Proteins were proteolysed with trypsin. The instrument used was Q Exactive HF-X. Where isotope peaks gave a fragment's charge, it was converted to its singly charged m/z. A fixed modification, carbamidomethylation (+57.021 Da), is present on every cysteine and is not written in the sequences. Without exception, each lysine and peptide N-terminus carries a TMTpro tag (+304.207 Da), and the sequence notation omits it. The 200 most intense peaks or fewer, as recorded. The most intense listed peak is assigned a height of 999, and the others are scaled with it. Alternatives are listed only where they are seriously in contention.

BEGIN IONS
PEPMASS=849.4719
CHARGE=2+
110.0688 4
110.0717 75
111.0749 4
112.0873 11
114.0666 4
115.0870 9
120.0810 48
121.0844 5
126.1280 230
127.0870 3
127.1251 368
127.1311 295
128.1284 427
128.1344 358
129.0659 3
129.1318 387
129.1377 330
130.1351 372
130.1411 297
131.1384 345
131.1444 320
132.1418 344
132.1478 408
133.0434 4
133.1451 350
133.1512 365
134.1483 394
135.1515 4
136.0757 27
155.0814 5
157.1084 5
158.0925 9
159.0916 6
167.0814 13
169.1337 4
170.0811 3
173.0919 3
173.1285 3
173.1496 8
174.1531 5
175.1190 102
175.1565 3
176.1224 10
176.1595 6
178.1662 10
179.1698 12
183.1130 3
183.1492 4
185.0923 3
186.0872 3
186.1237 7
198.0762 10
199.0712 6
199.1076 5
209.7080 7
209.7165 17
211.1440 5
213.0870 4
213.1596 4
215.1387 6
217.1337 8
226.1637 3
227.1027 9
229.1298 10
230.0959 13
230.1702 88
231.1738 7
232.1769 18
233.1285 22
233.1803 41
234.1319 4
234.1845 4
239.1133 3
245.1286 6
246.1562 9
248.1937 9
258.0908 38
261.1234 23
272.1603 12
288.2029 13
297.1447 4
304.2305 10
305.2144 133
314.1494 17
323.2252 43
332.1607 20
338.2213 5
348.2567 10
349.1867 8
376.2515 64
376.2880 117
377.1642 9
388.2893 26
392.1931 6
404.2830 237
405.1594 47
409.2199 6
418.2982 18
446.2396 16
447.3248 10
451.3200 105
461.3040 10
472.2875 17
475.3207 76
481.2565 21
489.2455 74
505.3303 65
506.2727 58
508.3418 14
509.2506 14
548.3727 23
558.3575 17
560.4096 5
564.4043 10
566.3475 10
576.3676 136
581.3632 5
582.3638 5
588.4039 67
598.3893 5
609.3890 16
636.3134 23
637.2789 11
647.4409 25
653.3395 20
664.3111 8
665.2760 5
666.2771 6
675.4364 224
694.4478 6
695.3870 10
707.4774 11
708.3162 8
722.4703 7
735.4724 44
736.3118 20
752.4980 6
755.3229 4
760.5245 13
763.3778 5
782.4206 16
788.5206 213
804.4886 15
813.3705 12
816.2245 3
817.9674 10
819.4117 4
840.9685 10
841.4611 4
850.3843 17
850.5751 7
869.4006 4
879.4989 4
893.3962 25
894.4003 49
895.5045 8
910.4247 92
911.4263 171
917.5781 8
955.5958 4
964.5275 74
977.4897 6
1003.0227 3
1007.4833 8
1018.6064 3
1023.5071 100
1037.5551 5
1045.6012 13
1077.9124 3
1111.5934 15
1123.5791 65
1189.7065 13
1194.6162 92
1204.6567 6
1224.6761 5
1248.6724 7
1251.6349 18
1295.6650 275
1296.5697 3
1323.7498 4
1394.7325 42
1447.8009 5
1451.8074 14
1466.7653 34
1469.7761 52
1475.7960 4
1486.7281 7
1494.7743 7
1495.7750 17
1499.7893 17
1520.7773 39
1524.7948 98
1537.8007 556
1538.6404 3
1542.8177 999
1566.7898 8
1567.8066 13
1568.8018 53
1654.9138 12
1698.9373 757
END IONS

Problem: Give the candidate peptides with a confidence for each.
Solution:
1. VTAVIPCFPYAR (almost certain)

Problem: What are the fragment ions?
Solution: 128.13 (reporter ion) | 132.15 (reporter ion) | 134.15 (reporter ion) | 129.13 (reporter ion) | 130.14 (reporter ion) | 127.13 (reporter ion) | 133.15 (reporter ion) | 128.13 (reporter ion) | 133.15 (reporter ion) | 131.14 (reporter ion) | 132.14 (reporter ion) | 129.14 (reporter ion) | 131.14 (reporter ion) | 130.14 (reporter ion) | 127.13 (reporter ion) | 404.28 (b1) | 126.13 (reporter ion) | 675.44 (b4) | 788.52 (b5) | 576.37 (b3) | 305.21 (whole tag) | 376.29 (a1) | 175.12 (y1) | 1023.51 (y8) | 910.42 (y7) | 489.25 (y4-NH3) | 505.33 (b2) | 506.27 (y4) | 120.08 (immonium F) | 405.16 (internal-PCF) | 136.08 (immonium Y) | 647.44 (a4) | 893.40 (y7-NH3) | 548.37 (a3) | 636.31 (y5-NH3) | 332.16 (internal-PYA) | 653.34 (y5) | 736.31 (internal-PCFPYA) | 558.36 (b3-H2O) | 760.52 (a5) | 1045.60 (b7) | 813.37 (y6) | 272.16 (internal-TAV) | 112.09 (immonium R-NH3) | 176.12 (y1 isotope) | 229.13 (y2-NH3) | 158.09 (y1-NH3) | 246.16 (y2) | 409.22 (y3) | 392.19 (y3-NH3) | 157.11 (y1-H2O) | 665.28 (internal-PCFPY) | 121.08 (immonium F isotope) | 135.15 (reporter ion) | 133.04 (immonium C(cam))

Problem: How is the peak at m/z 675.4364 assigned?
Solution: The annotation at m/z 675.4364 is b4, which stands for the first 4 residues (VTAV), charge 1+.